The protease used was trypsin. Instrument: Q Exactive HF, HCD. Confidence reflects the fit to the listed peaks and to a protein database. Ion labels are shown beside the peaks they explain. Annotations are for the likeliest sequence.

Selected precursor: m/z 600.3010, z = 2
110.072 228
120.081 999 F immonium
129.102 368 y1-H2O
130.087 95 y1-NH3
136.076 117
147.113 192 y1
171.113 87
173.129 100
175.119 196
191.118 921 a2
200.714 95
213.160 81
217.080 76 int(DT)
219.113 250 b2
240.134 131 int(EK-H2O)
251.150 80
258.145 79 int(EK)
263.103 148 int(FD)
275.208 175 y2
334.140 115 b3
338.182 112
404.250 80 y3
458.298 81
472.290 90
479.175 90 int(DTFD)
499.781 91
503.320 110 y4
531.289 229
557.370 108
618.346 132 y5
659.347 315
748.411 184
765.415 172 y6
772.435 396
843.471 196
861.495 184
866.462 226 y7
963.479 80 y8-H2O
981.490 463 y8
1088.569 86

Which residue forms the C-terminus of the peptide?
The residue is lysine (K).

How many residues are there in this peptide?
Residue count: 10.

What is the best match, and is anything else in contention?
AFDTFDVEKK 99%

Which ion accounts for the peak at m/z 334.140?
The peak at m/z 334.140 is b3: the first 3 residues (AFD), charge 1+.

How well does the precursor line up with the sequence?
The mass error is +0.4 ppm, as the calculated m/z is 600.3008.

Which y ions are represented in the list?
y1, y2, y3, y4, y5, y6, y7 and y8.